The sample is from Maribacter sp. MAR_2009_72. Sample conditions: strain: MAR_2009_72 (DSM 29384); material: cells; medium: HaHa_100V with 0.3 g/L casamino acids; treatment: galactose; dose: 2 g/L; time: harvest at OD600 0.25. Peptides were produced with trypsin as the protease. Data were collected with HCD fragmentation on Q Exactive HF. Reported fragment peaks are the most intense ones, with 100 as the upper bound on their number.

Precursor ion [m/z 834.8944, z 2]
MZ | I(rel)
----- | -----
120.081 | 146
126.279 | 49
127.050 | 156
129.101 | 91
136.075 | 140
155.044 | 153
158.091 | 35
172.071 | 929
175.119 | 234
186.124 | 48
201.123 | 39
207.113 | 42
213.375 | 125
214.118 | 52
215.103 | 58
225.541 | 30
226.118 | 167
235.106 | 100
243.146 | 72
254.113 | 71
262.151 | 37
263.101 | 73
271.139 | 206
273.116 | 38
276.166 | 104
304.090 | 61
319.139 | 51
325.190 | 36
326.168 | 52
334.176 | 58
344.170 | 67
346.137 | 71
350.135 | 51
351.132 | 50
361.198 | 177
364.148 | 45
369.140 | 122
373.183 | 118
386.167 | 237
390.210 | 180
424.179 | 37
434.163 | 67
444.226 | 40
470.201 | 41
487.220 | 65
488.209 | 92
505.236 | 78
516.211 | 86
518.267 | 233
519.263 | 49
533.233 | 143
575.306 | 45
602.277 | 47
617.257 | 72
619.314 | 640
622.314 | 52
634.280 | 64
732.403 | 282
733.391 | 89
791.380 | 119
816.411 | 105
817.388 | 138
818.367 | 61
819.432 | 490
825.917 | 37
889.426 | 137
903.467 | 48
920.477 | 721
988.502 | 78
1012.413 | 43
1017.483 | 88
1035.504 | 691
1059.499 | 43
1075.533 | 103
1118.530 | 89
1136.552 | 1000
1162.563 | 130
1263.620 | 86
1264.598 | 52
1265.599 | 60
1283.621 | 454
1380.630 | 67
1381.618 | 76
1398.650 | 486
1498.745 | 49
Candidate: GNVDFTDTSITQNTR
Confidence: secure, 99%
Mods: none | Theoretical neutral mass: 1667.7751 Da | Mass error: -0.5 ppm | Intensity explained: 73% | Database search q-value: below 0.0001 | Protein: Phosphoenolpyruvate carboxykinase (ATP) (pckA, A0A223V5N9) | Position in protein: 309-323 | Precursor neutral mass: 1667.774 Da | Residues the ladder does not order: G1-N2
Fragment matches: 120.081 -> Imm-F; 155.044 -> b2-NH3; 158.091 -> y1-NH3; 172.071 -> b2; 175.119 -> y1; 186.124 -> int. NV-CO; 201.123 -> int. SI; 214.118 -> int. NV; 215.103 -> int. VD; 235.106 -> int. DF-CO; 243.146 -> a3; 254.113 -> b3-NH3; 263.101 -> int. DF; 271.139 -> b3; 276.166 -> y2; 346.137 -> int. DFT-H2O; 364.148 -> int. DFT; 369.140 -> b4-NH3; 373.183 -> y3-NH3; 386.167 -> b4; 390.210 -> y3; 505.236 -> a5; 516.211 -> b5-NH3; 518.267 -> y4; 533.233 -> b5; 617.257 -> b6-NH3; 619.314 -> y5; 634.280 -> b6; 732.403 -> y6; 819.432 -> y7; 920.477 -> y8; 1017.483 -> y9-H2O; 1035.504 -> y9; 1118.530 -> y10-H2O; 1136.552 -> y10; 1265.599 -> y11-H2O; 1283.621 -> y11; 1380.630 -> y12-H2O; 1381.618 -> y12-NH3; 1398.650 -> y12